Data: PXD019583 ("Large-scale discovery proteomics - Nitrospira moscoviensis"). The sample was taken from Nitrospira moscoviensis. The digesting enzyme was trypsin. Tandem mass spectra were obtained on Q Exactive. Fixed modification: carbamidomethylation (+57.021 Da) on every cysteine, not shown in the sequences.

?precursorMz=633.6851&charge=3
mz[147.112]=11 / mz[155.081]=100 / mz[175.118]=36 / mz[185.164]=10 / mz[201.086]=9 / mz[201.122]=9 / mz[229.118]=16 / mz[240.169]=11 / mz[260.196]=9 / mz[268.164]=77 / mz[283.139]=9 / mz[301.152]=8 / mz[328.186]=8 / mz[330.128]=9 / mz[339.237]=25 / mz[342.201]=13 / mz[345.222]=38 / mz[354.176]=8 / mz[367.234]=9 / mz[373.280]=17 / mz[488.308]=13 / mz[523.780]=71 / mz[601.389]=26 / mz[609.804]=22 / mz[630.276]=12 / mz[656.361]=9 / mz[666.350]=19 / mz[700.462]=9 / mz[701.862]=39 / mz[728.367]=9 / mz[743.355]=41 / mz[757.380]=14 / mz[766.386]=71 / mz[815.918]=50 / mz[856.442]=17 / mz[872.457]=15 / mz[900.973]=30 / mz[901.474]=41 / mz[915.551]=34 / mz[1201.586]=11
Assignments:
147.112	y1
201.122	a2
229.118	b2
260.196	y2
301.152	int N[Deamidated]GK
328.186	int VLD
330.128	int AEE
342.201	int LDL
373.280	y3
488.308	y4
601.389	y5
700.462	y6
743.355	b7
856.442	b8
915.551	y9
Possible sequences:
* IN[Deamidated]GKAEEIQGGTVLDLLK [0.98]
Formula: C83H143N21O29; Calculated mass: 1898.0361 Da; Explained intensity: 24%; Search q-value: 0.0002; Protein match: Putative Thiamine biosynthesis protein ThiS (NITMOv2_2396, A0A0K2GCX3); Position in protein: 5-22; Species: Nitrospira moscoviensis; Neutral mass: 1898.033 Da; Residues whose order the peaks leave open: I1-N2, G3-E7, G10-T12